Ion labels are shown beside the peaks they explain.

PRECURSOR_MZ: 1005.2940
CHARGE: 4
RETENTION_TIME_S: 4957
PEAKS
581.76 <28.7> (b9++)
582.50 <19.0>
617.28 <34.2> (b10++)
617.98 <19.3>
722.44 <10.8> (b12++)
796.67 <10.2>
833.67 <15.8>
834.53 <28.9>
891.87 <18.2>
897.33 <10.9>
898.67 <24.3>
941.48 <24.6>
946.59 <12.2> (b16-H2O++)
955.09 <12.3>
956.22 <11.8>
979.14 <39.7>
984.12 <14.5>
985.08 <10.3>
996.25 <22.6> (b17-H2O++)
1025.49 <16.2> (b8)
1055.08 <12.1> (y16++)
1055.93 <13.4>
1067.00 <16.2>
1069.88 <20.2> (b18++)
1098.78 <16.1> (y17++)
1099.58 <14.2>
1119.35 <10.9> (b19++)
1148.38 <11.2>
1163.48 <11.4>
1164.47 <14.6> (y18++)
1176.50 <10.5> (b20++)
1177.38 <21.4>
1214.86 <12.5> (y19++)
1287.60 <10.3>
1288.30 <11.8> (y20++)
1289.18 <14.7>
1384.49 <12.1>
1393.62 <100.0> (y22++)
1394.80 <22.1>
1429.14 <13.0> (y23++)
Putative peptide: [TMT6plex]-LISQTGPVHAPIFTMSVEVDGSNFEASGPSK[TMT6plex]K[TMT6plex]
Assignment confidence: highly likely
Modifications: a TMT 6/10/11-plex tag on the N-terminus, a TMT 6/10/11-plex tag on K31 and a TMT 6/10/11-plex tag on K32
Chemical formula: C171[13C]12H292N41[15N]3O54S
Monoisotopic mass: 4017.1490 Da
Precursor error: -0.5 ppm
Share of listed intensity explained: 46%
Cleavages seen: 11 of 31
Organism: Mus musculus
Neutral mass: 4017.147 Da

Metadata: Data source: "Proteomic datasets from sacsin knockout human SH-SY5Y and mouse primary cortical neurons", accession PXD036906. The origin of the sample is Mus musculus. Proteins were proteolysed with trypsin. Note that fragmentation was by CID. Fragment m/z values are accurate only to about 0.5.